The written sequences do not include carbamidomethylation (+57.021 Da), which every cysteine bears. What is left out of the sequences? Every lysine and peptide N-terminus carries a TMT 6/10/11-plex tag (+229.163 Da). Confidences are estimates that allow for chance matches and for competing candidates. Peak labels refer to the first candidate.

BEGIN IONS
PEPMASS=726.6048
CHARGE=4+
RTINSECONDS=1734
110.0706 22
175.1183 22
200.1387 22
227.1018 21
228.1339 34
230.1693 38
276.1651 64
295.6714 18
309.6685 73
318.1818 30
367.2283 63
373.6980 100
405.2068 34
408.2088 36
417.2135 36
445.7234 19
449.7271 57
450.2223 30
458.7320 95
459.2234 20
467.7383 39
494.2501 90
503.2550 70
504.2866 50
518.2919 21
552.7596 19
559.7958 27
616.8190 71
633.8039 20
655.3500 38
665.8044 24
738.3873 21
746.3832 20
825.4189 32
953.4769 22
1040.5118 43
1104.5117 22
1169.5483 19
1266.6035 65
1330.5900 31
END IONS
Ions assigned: 175.12 y1 | 276.17 y2 | 405.21 y3 | 518.29 y4 | 655.35 y5 | 1104.51 y9 | 552.76 y9(2+) | 1330.59 y11 | 665.80 y11(2+) | 367.23 b1 | 504.29 b2 | 309.67 b3(2+) | 746.38 b4 | 373.70 b4(2+) | 417.21 b5(2+) | 467.74 b6(2+) | 503.26 b7(2+) | 559.80 b8(2+) | 616.82 b9(2+) | 738.39 y6-64 | 825.42 y7-64 | 953.48 y8-64 | 1040.51 y9-64 | 1169.55 y10-64 | 1266.60 y11-64 | 633.80 y11-64(2+) | 408.21 b5-18(2+) | 458.73 b6-18(2+) | 459.22 b6-17(2+) | 494.25 b7-18(2+) | 200.14 int(IN-28) | 227.10 int(PE) | 228.13 int(IN) | 110.07 imm. H | 230.17 tag ion
Shortlist:
  HHNQSTAINLNNPESQSM[+15.9949]HLETR (0.99)
PTMs: oxidation on M18
Share of listed intensity explained: 90%
Backbone bonds with an ion: 16 of 22
Precursor neutral mass: 2902.390 Da

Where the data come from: The study covers Homo sapiens and Mus musculus. Sample conditions: method: TMT isobaric labelling, high pH reversed-phase fractionation, nanoLC-MS/MS DDA; fraction: fraction 7. The protease used was trypsin. The peptide ions were fragmented by HCD.